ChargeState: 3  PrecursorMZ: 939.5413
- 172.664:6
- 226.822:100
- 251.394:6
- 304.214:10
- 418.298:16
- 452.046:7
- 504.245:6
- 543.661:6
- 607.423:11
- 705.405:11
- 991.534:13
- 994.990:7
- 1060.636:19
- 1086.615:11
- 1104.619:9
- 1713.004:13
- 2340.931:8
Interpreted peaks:
y(2)	607.423
y(2)++	304.214
y(7)	1060.636
y(13)	1713.004
b(1)	418.298
b(4)	705.405
b(7)	991.534
b(8)	1104.619
b(8)-H2O	1086.615
Top candidate: [TMTpro]-IATDNATIPNLSLQPLGADK[TMTpro]R
Estimated probability: 90%
Molecular formula: C111[13C]14H212N30[15N]4O38 | Protein: Cytochrome c domain-containing protein (Bd1159, Q6MNS8)

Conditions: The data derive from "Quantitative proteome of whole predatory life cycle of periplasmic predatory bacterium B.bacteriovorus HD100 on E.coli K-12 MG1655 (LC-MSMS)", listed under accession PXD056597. Species: Bdellovibrio bacteriovorus HD100. Sample conditions: strain: HD100 and K-12 MG1655; material: cell pellet; genotype: wild type; medium: Ca/HEPES buffer. Proteolytic enzyme: trypsin. The instrument in this experiment was Orbitrap Fusion Lumos.